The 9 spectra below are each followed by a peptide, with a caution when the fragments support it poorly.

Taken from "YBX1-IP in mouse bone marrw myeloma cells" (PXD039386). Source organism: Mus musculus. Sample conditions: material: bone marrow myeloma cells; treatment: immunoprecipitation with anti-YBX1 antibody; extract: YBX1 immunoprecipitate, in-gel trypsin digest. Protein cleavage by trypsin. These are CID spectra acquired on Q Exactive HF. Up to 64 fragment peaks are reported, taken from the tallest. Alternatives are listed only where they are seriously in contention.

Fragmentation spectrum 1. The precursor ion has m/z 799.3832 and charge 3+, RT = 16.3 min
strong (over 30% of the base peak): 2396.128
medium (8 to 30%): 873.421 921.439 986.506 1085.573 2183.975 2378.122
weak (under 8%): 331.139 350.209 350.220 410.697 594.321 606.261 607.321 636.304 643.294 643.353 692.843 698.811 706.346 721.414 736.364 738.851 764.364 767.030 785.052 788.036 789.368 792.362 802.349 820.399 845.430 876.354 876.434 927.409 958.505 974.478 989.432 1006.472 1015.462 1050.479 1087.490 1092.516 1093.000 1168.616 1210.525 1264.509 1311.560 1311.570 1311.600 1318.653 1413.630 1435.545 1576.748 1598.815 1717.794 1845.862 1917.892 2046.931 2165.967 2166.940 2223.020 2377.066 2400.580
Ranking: {"VLHEAEGHIVTC(+57.02)ETNT(-18.01)GEVYR": 0.55, "VLHEAEGHIVTC(+57.02)ETNTGE(-18.01)VYR": 0.30}
Positional isomers that this scan does not fully resolve.
Protein match: Small nuclear ribonucleoprotein Sm D3 (Snrpd3, P62320)
Ions assigned, taking the likeliest candidate:
mz,ion
2396.13,p
2183.98,y19
873.42,b8
1085.57,b10
986.51,b9
921.44,y8
2046.93,y18
820.40,y7
2165.97,y19-H2O
1917.89,y17
1050.48,y9
736.36,b7
958.51,a9
1168.62,b11-H2O
1576.75,b14
1717.79,y15
1311.56,y11
350.22,b3
845.43,a8
706.35,y6
2166.94,y19-NH3
1210.53,y10
1015.46,y18-NH3²⁺
410.70,y7²⁺

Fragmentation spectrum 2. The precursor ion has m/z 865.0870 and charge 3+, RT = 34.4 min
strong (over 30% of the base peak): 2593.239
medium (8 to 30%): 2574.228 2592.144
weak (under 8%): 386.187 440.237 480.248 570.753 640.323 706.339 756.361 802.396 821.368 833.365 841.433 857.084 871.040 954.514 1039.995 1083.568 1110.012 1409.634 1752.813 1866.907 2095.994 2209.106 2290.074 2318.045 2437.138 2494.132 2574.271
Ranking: {"PGETLTEILETPATNEQEAEHQR": 0.90}
Chemical formula: C108H173N31O43
Protein match: Ras GTPase-activating-like protein IQGAP1 (Iqgap1, Q9JKF1)
Ions assigned:
mz,ion
2593.24,p
2095.99,y18
1752.81,y15
440.24,y3
954.51,b9
640.32,y5
841.43,b8
1083.57,b10
1409.63,y12
480.25,b5-H2O
570.75,y9²⁺
2209.11,y19
1040.00,y18-NH3²⁺

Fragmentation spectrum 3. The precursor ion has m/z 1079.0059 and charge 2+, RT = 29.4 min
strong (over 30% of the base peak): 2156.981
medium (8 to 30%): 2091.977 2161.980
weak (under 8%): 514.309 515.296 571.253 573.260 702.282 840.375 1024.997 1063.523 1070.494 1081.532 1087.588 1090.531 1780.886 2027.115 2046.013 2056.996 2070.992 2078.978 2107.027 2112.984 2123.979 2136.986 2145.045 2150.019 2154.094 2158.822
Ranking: {"NM(+15.99)DPLN(+0.98)DNVATLLHQSSDR": 0.40}
Ions assigned:
mz,ion
2156.98,p
1070.49,p-NH3²⁺
1780.89,y16
702.28,b6

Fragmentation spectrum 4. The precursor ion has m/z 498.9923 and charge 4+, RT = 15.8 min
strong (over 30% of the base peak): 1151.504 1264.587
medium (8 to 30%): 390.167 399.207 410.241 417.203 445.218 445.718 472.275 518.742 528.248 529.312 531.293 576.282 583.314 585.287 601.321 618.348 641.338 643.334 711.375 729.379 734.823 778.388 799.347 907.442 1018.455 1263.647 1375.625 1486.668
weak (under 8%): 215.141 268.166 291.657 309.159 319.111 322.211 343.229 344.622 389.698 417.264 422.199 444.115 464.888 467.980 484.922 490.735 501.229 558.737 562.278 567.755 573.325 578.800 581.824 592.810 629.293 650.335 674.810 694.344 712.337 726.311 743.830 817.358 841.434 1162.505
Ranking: {"KTIEEQLDEEHLESHR": 0.99}
Chemical formula: C83H133N25O32
Protein match: PALM2-AKAP2 fusion protein (Pakap, O54931)
Ions assigned:
mz,ion
1151.50,y9
1264.59,y10
472.28,b4
1375.63,y11-NH3
1018.46,y8-H2O
399.21,y3
778.39,y6
641.34,y5
711.38,b6-H2O
907.44,y7
729.38,b6
445.72,y7-NH3²⁺
445.22,y7-H2O²⁺
518.74,y8²⁺
601.32,b5
528.25,y4
583.31,b5-H2O
817.36,y13-NH3²⁺
389.70,y6²⁺
343.23,b3
464.89,y11³⁺
567.76,y9-NH3²⁺
573.33,a5
422.20,y10³⁺
712.34,b6-NH3

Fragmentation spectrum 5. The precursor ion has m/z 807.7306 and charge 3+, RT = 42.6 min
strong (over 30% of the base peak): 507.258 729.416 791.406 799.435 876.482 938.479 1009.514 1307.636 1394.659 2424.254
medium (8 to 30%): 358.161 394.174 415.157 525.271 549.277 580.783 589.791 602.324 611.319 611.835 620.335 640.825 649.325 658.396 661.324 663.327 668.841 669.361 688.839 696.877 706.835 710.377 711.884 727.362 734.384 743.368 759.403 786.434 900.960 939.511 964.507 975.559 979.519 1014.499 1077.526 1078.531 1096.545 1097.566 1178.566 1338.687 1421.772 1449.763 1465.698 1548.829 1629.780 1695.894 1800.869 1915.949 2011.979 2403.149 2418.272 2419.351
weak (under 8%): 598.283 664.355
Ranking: {"SIDNK(+57.02)ALYDTFSAFGNILSC(+57.02)K": 0.40, "(+57.02)-SIDNKALYDTFSAFGNILSC(+57.02)K": 0.20, "SID(+57.02)NKALYDTFSAFGNILSC(+57.02)K": 0.15}
Positional isomers that this scan does not fully resolve.
Ions assigned, taking the likeliest candidate:
mz,ion
791.41,y7
938.48,y8
1394.66,b12-H2O
1307.64,b11-H2O
799.44,b7
1009.51,y9
507.26,y4
394.17,y3
589.79,b10²⁺
580.78,b10-H2O²⁺
1096.55,y10
706.84,b12²⁺
663.33,b11²⁺
1078.53,y10-H2O
734.38,y6
1014.50,b18²⁺
1465.70,b13-H2O
1077.53,b9
620.34,y5
1178.57,b10
602.32,y5-H2O
598.28,b5-NH3

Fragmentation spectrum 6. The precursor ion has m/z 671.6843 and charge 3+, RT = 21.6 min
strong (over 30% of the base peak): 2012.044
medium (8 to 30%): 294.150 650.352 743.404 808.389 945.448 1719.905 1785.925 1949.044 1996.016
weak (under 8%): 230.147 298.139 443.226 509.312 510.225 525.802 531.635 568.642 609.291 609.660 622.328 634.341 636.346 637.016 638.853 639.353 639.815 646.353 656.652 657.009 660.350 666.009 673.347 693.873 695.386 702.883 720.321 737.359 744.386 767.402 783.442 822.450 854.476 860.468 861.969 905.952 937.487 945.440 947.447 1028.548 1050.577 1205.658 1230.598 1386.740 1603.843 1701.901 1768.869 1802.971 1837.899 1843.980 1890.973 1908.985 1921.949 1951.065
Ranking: {"(+57.02)-NLEKQIATLHAQVTDM(+15.99)K": 0.30, "NLEK(+57.02)QIATLHAQVTDM(+15.99)K": 0.25, "NLE(+57.02)KQIATLHAQVTDM(+15.99)K": 0.15}
Positional isomers that this scan does not fully resolve.
Ions assigned, taking the likeliest candidate:
mz,ion
1719.91,b15
808.39,y7
743.40,b13-H2O²⁺
294.15,y2
650.35,p-CH4SO³⁺
945.45,y8
666.01,p-NH3³⁺
783.44,b6
1701.90,b15-H2O
860.47,b15²⁺
737.36,y6
510.23,y4
854.48,b7
1386.74,b12-H2O
744.39,y7-CH4SO
1205.66,b10
609.29,y5
1230.60,y11
639.35,b11²⁺ 13C
638.85,b11²⁺
693.87,b12-H2O²⁺
720.32,y6-NH3
702.88,b12²⁺
1050.58,b9-H2O
525.80,b9-H2O²⁺

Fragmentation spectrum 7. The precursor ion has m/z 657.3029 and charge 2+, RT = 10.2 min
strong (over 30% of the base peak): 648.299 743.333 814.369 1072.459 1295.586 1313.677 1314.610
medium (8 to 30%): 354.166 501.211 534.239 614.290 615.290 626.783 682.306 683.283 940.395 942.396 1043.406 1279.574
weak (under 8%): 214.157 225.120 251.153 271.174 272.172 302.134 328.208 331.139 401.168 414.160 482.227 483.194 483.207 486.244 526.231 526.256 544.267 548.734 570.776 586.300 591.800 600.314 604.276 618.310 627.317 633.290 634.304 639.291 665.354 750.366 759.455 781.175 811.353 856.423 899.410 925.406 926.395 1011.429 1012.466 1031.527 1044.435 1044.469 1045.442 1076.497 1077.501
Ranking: {"QLEEAEEE(-18.01)AQR": 0.45, "QLEEAEE(-18.01)EAQR": 0.40}
Positional isomers that this scan does not fully resolve.
Protein match: Myosin-9 (Myh9, Q8VDD5)
Ions assigned, taking the likeliest candidate:
mz,ion
814.37,y7
743.33,y6
648.30,p-H2O²⁺
1072.46,y9
354.17,b3-NH3
614.29,y5
683.28,b6-NH3
940.40,b8
682.31,b6-H2O
1011.43,b9
811.35,b7-H2O
214.16,a2
483.21,b4-NH3
926.40,y8-NH3
925.41,y8-H2O
482.23,b4-H2O

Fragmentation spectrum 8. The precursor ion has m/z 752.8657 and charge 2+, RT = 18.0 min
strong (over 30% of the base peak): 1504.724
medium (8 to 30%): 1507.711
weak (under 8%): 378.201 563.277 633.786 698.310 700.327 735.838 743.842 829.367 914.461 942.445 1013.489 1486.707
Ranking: {"RDELADEIANSSGK": 0.90}
Chemical formula: C60H101N19O26
Protein match: Myosin-9 (Myh9, Q8VDD5)
Ions assigned:
mz,ion
1504.72,p
829.37,b7
700.33,b6
1013.49,b9
378.20,y4
563.28,y6
914.46,a8
942.45,b8

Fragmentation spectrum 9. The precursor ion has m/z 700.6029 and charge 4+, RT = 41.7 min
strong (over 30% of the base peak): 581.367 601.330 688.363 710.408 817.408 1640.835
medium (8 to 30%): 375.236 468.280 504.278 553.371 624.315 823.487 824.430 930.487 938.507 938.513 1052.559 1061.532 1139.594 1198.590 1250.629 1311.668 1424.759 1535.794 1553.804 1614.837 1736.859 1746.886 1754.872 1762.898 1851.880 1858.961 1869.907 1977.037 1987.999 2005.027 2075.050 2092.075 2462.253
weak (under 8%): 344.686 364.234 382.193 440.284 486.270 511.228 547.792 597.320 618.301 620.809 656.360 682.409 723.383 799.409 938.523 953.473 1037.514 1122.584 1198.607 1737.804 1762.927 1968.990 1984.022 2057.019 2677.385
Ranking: {"(+43.01)-ITGM(+15.99)LLEIDNSELLHMLESPESLR": 0.70}
Ions assigned:
mz,ion
601.33,y5
688.36,b6
1640.84,y14
817.41,b7
1869.91,b16
1754.87,y15
504.28,y4
1553.80,y13
1198.59,y10
1061.53,y9
1424.76,y12
1311.67,y11
1736.86,y15-H2O
1851.88,b16-H2O
1535.79,y13-H2O
375.24,y3
930.49,b8
364.23,int. LLH
486.27,y4-H2O
344.69,y6²⁺
799.41,b7-H2O
382.19,int. LHM